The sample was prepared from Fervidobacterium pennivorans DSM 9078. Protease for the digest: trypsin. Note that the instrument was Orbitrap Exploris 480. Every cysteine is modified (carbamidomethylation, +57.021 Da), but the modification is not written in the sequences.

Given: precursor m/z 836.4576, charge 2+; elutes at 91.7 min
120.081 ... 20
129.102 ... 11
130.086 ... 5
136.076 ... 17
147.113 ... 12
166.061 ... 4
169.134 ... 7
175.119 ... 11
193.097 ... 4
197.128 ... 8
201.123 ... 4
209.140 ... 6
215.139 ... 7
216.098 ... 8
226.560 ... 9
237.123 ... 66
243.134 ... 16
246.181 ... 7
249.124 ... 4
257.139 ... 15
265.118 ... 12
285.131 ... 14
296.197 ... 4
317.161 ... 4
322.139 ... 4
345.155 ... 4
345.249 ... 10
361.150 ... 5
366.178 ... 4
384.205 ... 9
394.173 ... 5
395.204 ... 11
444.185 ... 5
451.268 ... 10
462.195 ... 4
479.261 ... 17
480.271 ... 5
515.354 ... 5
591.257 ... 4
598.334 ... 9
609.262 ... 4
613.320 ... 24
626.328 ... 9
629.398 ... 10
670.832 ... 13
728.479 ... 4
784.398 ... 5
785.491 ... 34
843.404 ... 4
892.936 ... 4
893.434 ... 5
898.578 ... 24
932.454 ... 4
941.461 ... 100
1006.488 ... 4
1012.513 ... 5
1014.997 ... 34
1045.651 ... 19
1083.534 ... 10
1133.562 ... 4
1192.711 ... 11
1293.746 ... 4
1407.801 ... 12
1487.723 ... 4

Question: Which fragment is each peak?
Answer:
237.123  a2
785.491  y8
898.578  y9
120.081  immonium F
1045.651  y10
136.076  immonium Y
265.118  b2
147.113  y1
1407.801  y14
1192.711  y11
129.102  y1-H2O
629.398  y6
345.249  y3
216.098  int. GGT
246.181  y2
361.150  b4-H2O
130.086  y1-NH3
515.354  y5
609.262  b6-H2O
462.195  b5-H2O
322.139  b3
728.479  y7
1293.746  y12

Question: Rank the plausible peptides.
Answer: TYGGTFFLGVNGIVVK 0.99

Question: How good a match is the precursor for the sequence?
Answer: We calculate m/z 836.4589, so the error is -1.5 ppm.

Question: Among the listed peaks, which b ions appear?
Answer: b2 and b3.

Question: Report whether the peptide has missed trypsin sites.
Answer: No, none.